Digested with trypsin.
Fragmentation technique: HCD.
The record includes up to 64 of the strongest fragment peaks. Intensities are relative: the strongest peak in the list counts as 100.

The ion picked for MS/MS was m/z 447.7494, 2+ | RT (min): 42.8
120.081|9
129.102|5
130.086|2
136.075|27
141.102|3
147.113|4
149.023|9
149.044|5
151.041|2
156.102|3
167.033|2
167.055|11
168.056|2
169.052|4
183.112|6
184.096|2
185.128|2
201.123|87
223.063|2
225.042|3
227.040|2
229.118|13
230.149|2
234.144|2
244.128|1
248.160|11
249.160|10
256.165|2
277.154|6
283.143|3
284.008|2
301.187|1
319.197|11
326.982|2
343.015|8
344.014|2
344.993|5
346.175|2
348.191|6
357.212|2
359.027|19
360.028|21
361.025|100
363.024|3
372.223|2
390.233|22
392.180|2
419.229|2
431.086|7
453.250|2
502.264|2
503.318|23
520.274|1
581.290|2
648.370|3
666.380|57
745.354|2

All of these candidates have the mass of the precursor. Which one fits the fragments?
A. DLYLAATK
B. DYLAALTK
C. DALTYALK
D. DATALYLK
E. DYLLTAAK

Select A (DLYLAATK).

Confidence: 99%
Fragment assignments:
147.113,y_1
248.160,y_2
319.197,y_3
390.233,y_4
503.318,y_5
666.380,y_6
229.118,b_2
392.180,b_3
129.102,y_1-18
130.086,y_1-17
230.149,y_2-18
301.187,y_3-18
372.223,y_4-18
648.370,y_6-18
201.123,a_2
185.128,int(LA)
244.128,int(AAT)
249.160,int(LY-28)
256.165,int(LAA)
277.154,int(LY)
348.191,int(YLA)
357.212,int(LAAT)
419.229,int(YLAA)
136.075,imm(Y)